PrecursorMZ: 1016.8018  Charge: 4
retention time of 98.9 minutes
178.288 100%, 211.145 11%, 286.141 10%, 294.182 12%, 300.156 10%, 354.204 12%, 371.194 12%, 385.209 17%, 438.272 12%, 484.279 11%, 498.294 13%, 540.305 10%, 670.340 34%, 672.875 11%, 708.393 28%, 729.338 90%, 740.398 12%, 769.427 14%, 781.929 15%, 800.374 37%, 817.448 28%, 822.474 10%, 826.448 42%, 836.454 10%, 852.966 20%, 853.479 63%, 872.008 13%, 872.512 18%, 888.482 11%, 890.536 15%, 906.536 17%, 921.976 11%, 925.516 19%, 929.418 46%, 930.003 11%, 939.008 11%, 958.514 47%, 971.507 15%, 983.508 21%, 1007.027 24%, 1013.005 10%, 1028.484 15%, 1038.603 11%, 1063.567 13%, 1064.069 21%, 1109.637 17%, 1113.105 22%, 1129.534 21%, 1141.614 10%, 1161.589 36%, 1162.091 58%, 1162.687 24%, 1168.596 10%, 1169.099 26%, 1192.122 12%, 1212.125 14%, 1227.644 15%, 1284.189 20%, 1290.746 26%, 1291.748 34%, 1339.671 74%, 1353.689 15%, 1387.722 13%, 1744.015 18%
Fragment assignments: 853.479 (b8); 1291.748 (b12 M+1); 1169.099 (y22 2+ M+1); 1290.746 (b12); 1162.687 (b11); 385.209 (b4); 1353.689 (y12); 498.294 (b5); 1387.722 (y26 2+); 740.398 (b7); 1168.596 (y22 2+); 286.141 (b3); 836.454 (b8-NH3)
Candidates, best first: {"DVAVLNQLPLVQPEIVPVGATIDDTLPITVEAPEAC(pam)PR": "30%"}
Precursor neutral mass: 4063.178 Da

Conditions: organism=Escherichia coli. Sample conditions: fraction: peptide SEC fraction 5. The digesting enzyme was trypsin. The mass spectrometer used was Orbitrap Fusion Lumos, with HCD as the fragmentation method.